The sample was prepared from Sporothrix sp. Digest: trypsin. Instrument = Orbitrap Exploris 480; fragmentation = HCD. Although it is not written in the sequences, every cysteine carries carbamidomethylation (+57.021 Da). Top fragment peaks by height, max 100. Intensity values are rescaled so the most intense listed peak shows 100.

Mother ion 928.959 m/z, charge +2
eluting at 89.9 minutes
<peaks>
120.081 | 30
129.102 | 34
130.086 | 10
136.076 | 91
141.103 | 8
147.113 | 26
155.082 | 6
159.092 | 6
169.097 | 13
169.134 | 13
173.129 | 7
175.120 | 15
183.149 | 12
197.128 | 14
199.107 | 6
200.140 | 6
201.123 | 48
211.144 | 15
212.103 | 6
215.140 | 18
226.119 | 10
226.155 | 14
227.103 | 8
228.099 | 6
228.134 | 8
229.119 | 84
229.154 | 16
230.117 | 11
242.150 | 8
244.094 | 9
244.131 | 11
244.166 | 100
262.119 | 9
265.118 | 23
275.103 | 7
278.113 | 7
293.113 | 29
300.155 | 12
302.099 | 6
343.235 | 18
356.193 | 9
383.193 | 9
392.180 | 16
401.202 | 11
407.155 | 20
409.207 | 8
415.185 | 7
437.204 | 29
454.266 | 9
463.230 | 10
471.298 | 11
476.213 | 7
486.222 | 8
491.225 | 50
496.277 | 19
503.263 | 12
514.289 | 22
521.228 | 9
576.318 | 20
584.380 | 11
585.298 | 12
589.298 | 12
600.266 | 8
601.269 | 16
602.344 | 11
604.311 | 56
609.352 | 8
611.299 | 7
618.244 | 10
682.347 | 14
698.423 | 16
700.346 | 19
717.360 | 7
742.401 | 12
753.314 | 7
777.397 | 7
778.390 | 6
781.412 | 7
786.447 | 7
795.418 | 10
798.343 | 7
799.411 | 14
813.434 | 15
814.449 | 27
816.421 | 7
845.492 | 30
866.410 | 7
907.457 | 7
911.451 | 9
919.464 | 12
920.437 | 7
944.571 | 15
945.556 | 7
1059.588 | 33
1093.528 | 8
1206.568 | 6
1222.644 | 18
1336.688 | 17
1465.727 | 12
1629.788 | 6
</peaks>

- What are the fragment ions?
  m/z 147.113: y1 +K
m/z 244.166: y2 +P
m/z 343.235: y3 +V
m/z 471.298: y4 +Q
m/z 584.380: y5 +L
m/z 698.423: y6 +N
m/z 845.492: y7 +F
m/z 944.571: y8 +V
m/z 1059.588: y9 +D
m/z 1222.644: y10 +Y
m/z 1336.688: y11 +N
m/z 1465.727: y12 +E
m/z 229.119: b2 +VE
m/z 392.180: b3 +Y
m/z 521.228: b4 +E
m/z 798.343: b6 +NY
m/z 129.102: y1-H2O
m/z 130.086: y1-NH3
m/z 226.155: y2-H2O
m/z 454.266: y4-NH3
m/z 618.244: b5-NH3
m/z 201.123: a2
m/z 920.437: p-NH3(2+)
m/z 356.193: NLQ internal
m/z 407.155: YEN internal
m/z 476.213: DVFN internal
m/z 503.263: FNLQ internal
m/z 120.081: imm F
m/z 136.076: imm Y

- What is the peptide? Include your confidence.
  VEYENYDVFNLQVPK
Est. probability: 99%

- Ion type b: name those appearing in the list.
  b2, b3, b4 and b6.

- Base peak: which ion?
  m/z 244.166 = y2; the last 2 residues (PK), charge 1+.